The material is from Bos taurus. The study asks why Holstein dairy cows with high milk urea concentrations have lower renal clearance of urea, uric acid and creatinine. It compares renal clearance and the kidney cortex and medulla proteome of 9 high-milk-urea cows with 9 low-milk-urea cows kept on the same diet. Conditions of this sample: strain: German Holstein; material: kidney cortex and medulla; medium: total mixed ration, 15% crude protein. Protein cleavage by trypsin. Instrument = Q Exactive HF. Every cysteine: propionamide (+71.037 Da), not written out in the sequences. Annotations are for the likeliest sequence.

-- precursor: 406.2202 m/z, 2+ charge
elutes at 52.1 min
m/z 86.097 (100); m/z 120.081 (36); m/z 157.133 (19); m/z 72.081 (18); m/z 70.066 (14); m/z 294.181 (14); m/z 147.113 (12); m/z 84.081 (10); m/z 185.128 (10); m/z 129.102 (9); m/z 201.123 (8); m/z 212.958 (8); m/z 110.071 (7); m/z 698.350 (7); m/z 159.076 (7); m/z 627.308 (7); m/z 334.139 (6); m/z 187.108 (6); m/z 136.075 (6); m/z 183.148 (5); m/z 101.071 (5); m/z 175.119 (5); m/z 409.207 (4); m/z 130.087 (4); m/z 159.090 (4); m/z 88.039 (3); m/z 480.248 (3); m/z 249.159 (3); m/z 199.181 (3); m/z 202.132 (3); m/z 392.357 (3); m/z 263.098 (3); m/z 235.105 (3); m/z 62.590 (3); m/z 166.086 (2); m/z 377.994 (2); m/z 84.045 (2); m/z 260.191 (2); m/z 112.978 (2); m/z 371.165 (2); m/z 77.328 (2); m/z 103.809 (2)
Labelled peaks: 147.113 [y1 +K], 294.181 [y2 +F], 409.207 [y3 +D], 480.248 [y4 +A], 627.308 [y5 +F], 698.350 [y6 +A], 185.128 [b2 +IA], 129.102 [y1-18], 130.087 [y1-17], 157.133 [a2], 334.139 [int. FAD], 84.081 [imm K-17], 86.097 [imm L/I], 88.039 [imm D], 120.081 [imm F]
Matches:
1) IAFADFK: almost certain
Modifications: none
Formula: C40H58N8O10
Calculated mass: 810.4276 Da
Mass error: -2.1 ppm
Matched intensity: 65%
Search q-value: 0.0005
Species: Bos taurus
Measured neutral mass: 810.426 Da